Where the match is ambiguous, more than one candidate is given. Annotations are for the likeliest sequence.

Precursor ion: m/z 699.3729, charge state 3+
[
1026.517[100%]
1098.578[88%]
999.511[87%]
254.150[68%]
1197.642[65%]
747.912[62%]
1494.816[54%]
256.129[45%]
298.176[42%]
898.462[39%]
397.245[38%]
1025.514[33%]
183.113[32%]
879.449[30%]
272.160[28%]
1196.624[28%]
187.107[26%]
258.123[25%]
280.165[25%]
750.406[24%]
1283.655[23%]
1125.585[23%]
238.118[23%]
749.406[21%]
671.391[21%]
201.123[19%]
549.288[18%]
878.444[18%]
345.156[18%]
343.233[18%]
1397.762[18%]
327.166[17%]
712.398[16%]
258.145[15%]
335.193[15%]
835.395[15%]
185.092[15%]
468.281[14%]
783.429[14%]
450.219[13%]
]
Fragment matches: 712.398 y(6), 898.462 y(8) +GE, 999.511 y(9) +T, 1098.578 y(10) +V, 1197.642 y(11) +V, 1397.762 y(13) +SL, 1494.816 y(14) +P, 747.912 y(14) 2+, 783.429 y(15) 2+ +A, 187.107 b(2) +VS, 256.129 b(3)-H2O, 327.166 b(4)-H2O, 185.092 PS internal, 258.123 AW internal, 258.145 VTG internal, 280.165 PSL-H2O internal, 298.176 PSL internal, 345.156 SAW internal, 397.245 PSLV internal
Putative peptide: VSSAWAPSLVVTGEHDLTVK
Confidence in the match: 90%
Modified residues: none
Explained intensity: 55%
Bonds covered: 9 of 19
Species: Chlorobaculum tepidum
Order taken from the database: V1-S2, S3-W5, S8-L9, G13-E14, H15-K20
Probable co-eluting peptide: ISAVFESIVDSTK [z=2] - 201.123 b(2), 272.160 b(3), 335.193 y(3), 450.219 y(4), 549.288 y(5), 749.406 y(7), 878.444 y(8), 1025.514 y(9)

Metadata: The sample derives from Chlorobaculum tepidum TLS. The sample: material: whole cell lysate; time: 20 hours post incubation. The enzyme used for digestion was trypsin. Fragmented using HCD.